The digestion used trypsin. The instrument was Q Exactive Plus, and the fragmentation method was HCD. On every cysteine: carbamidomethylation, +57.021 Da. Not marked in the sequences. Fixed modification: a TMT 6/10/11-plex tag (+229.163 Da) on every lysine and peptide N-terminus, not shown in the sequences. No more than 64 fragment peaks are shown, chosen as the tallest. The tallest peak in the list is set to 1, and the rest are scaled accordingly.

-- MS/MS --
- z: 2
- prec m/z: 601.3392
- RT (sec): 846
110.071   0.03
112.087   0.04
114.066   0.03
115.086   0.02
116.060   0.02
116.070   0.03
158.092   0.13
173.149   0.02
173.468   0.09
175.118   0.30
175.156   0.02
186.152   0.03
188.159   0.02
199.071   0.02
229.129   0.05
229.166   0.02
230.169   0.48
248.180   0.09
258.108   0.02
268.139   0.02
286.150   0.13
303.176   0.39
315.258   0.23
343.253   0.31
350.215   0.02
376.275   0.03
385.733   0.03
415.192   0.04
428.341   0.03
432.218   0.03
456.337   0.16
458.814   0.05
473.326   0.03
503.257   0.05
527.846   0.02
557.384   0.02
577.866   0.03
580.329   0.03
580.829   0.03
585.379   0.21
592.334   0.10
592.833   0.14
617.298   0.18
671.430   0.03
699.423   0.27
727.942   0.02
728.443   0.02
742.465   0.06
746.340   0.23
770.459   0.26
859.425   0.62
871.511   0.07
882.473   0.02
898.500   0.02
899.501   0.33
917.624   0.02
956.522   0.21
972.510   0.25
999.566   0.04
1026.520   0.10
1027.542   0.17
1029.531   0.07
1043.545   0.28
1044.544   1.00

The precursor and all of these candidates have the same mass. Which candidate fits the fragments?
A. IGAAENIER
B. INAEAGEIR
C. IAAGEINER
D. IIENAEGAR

Answer: D

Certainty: confident, 99%
Interpreted peaks: 112.087 is imm. R-NH3, 158.092 is y1-NH3, 175.118 is y1, 229.129 is y2-NH3, 230.169 is intact tag, 258.108 is int. AEG, 286.150 is y3-NH3, 303.176 is y3, 315.258 is a1, 343.253 is b1, 415.192 is y4-NH3, 428.341 is a2, 432.218 is y4, 456.337 is b2, 503.257 is y5, 557.384 is a3, 585.379 is b3, 592.334 is p-H2O++, 592.833 is p-H2O++ iso1, 617.298 is y6, 671.430 is a4, 699.423 is b4, 742.465 is a5, 746.340 is y7, 770.459 is b5, 859.425 is y8, 871.511 is a6, 882.473 is b6-NH3, 899.501 is b6, 956.522 is b7